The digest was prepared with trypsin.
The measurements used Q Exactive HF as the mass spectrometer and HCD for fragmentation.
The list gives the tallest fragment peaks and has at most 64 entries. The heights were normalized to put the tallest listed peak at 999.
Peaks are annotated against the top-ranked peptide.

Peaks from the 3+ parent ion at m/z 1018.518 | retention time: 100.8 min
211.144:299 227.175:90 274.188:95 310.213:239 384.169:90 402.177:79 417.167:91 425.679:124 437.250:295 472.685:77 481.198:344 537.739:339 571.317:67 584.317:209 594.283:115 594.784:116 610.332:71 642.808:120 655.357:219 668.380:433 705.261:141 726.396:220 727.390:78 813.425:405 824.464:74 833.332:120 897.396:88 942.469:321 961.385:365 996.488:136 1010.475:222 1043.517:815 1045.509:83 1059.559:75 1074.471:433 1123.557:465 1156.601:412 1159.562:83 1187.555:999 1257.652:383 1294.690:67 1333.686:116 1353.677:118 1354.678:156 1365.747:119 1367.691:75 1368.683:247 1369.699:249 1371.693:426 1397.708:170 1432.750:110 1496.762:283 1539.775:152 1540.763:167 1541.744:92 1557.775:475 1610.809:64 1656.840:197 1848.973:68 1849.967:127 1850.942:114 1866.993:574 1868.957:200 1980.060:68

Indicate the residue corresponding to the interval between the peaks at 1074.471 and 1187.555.
Here the gap is 113.084, a match for leucine or isoleucine (L/I) with its residue mass of 113.084.

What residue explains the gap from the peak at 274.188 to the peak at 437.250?
Gap of 163.062 observed, consistent with residue mass 163.063 for tyrosine (Y).

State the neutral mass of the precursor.
3052.532 Da; that is (m/z − 1.00728) times 3.

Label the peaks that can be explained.
y2 +VR	274.188
y3 +Y	437.250
y4 +F	584.317
y5 +A	655.357
y6 +A	726.396
y7 +S	813.425
y8 +E	942.469
y9 +T	1043.517
y10 +L	1156.601
y11 +T	1257.652
y12 +N	1371.693
y13 +W	1557.775
y14 +V	1656.840
y17 +LPI	1980.060
b3 +HM(+15.99)V	384.169
b7	833.332
b7++	417.167
b8 +Q	961.385
b8++	481.198
b9 +I	1074.471
b9++	537.739
b10 +L	1187.555
b10++	594.283
b11++ +P	642.808
b13 +IV	1496.762
y12-H2O	1353.677
y16-H2O	1848.973
b8-NH3++	472.685
b9-CH4SO	1010.475
b10-CH4SO	1123.557
b12-CH4SO	1333.686
a10	1159.562
internal-LP	211.144
internal-IL	227.175
internal-PIV	310.213
internal-WNT	402.177
internal-PIVWN	610.332
b10++ iso1	594.784
y12-H2O iso1	1354.678
y16-H2O iso1	1849.967

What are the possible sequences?
HM(+15.99)VSSM(+15.99)QQILPIVWNTLTESAAFYVR, probability 99%

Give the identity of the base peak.
The peak at m/z 1187.555 comes from b10, that is, the first 10 residues (HMVSSMQQIL), charge 1+.

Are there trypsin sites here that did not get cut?
Zero.

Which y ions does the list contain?
y2, y3, y4, y5, y6, y7, y8, y9, y10, y11, y12, y13, y14 and y17.